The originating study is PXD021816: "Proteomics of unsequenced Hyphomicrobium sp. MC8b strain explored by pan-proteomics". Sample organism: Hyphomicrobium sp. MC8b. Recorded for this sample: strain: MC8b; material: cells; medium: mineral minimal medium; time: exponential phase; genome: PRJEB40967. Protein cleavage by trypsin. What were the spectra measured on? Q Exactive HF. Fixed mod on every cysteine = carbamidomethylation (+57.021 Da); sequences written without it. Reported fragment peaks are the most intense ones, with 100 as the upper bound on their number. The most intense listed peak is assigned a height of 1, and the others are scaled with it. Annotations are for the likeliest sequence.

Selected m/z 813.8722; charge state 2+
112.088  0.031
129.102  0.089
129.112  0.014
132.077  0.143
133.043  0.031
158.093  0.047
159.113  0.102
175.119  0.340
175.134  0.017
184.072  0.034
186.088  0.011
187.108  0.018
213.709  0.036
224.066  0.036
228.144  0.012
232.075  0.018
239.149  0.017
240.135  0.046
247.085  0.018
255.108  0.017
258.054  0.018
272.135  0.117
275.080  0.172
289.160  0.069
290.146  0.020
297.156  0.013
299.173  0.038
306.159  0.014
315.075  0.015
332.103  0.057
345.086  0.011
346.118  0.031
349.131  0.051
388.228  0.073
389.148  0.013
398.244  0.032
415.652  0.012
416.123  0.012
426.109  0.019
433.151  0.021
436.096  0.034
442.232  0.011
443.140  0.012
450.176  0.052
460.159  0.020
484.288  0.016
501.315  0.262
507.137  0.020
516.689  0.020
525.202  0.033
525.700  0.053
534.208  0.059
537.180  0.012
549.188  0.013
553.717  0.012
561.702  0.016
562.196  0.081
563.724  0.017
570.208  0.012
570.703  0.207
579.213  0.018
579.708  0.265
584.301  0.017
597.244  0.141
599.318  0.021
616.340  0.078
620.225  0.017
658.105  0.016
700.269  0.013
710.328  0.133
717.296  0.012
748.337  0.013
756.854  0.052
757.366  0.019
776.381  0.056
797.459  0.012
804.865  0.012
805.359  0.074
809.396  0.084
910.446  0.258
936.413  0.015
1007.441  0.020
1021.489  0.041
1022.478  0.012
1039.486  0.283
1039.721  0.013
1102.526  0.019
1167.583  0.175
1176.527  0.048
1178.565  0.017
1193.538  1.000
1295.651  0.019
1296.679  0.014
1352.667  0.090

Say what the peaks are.
y1 (175.119) | y2 (290.146) | y3 (450.176) | y4 (597.244) | y5 (710.328) | y6 (809.396) | y7 (910.446) | y8 (1039.486) | y9 (1167.583) | y9^2 (584.301) | y10 (1295.651) | y11 (1352.667) | y12^2 (756.854) | b2 (275.080) | b3 (332.103) | b4 (460.159) | b6 (717.296) | y1-17 (158.093) | y2-18 (272.135) | y3-17 (433.151) | y8-18 (1021.489) | y12-17^2 (748.337) | b2-17 (258.054) | b3-17 (315.075) | b4-17 (443.140) | b6-17 (700.269) | a2 (247.085) | precursor-18^2 (804.865) | precursor-17^2 (805.359) | internal CGQ (346.118) | imm. R-17 (112.088) | imm. R (129.112) | imm. C(cam) (133.043)

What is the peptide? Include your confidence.
NCGQKETVIFCDR
Estimated confidence: 0.99
Alternatives: none in contention

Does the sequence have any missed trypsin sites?
Number missed: 1, directly after K5.

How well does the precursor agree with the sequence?
Calculated m/z 813.8718 implies an error of +0.5 ppm.